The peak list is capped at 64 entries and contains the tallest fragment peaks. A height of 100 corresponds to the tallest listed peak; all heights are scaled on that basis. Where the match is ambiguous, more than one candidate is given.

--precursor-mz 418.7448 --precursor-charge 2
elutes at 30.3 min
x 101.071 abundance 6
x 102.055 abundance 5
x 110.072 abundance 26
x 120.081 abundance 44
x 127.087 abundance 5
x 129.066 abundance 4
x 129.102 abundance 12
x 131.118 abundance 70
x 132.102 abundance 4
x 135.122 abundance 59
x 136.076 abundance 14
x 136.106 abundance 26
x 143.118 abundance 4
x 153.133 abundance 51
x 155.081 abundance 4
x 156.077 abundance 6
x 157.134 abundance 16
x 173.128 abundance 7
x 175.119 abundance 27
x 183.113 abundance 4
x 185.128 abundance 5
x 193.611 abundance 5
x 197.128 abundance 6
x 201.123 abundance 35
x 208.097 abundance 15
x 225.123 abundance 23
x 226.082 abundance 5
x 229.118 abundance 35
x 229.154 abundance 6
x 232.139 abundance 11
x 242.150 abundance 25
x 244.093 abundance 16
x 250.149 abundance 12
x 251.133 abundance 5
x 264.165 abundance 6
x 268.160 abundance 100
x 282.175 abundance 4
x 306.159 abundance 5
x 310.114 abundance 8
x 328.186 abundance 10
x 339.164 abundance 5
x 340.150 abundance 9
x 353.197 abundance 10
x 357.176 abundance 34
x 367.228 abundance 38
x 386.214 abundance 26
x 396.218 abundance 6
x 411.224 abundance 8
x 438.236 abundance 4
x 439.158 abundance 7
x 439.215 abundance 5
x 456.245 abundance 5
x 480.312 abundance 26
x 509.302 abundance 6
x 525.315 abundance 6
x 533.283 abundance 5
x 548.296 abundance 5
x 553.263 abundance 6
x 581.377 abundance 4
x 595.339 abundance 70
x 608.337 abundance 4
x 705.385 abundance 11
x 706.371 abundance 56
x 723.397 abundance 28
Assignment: LQDLVDK[+6.0201]
Reliability: 99%
Other contenders: -
Modified residues: a heavy SILAC label on K7
Formula: C30[13C]6H63N9O13
Precursor mass error: +0.5 ppm
Intensity explained: 62%
Backbone bonds with an ion: 6 of 6
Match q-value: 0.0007
Fragment ions: 101.07 [immonium Q]; 135.12 [y1-H2O]; 136.11 [y1-NH3]; 153.13 [y1]; 201.12 [internal DL-CO]; 225.12 [b2-NH3]; 229.12 [internal DL]; 242.15 [b2]; 244.09 [internal QD]; 250.15 [y2-H2O]; 251.13 [y2-NH3]; 268.16 [y2]; 328.19 [internal DLV]; 339.16 [b3-H2O]; 340.15 [b3-NH3]; 353.20 [y6-H2O++]; 357.18 [b3]; 367.23 [y3]; 456.25 [internal QDLV]; 480.31 [y4]; 595.34 [y5]; 705.39 [y6-H2O]; 706.37 [y6-NH3]; 723.40 [y6]

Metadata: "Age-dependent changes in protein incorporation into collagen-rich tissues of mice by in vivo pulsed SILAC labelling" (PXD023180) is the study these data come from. Species: Mus musculus. Bone/cartilage: DTT/IAA, 4 M GuHCl, trypsin; plasma and cryomilled skin: urea/SDS extraction, methanol/chloroform precipitation, trypsin; C18 SPE. Nano-LC (50 cm EASY-Spray, 60 min gradient) on Orbitrap Fusion Lumos or Q Exactive HF. Recorded for this sample: treatment: pulsed SILAC heavy lysine diet. Digestion enzyme: trypsin. Peptide fragmentation: HCD.